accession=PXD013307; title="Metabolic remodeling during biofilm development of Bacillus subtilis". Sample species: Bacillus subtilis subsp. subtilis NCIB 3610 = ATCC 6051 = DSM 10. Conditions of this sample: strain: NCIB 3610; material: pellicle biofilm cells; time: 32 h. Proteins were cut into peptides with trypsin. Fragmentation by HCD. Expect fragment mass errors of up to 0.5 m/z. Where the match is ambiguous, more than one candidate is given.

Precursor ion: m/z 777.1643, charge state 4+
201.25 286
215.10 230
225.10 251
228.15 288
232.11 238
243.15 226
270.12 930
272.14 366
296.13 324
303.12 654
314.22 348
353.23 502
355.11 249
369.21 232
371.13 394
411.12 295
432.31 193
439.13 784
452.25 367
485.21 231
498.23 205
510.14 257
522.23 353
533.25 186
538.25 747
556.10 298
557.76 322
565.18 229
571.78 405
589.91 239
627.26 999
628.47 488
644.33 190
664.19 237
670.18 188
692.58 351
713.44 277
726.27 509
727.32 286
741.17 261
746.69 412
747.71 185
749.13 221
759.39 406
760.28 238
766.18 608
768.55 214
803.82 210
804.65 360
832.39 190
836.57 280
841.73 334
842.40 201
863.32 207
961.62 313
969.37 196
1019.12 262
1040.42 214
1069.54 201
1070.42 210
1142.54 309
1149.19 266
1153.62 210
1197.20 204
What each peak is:
272.14,y2
485.21,y4
556.10,y5
627.26,y6
314.22,y6^2
726.27,y7
863.32,y8
432.31,y8^2
533.25,y10^2
589.91,y11^2
832.39,y15^2
961.62,y17^2
1019.12,y18^2
766.18,y21^3
841.73,y23^3
270.12,b3
538.25,y5-H2O
1069.54,b11 or y19^2
727.32,y7 isotope
Proposed sequence: IGVLTVLNGTTDEETAK(+70.04)DIAMHVAAVNPR
Probability: 0.80
Neutral mass: 3104.628 Da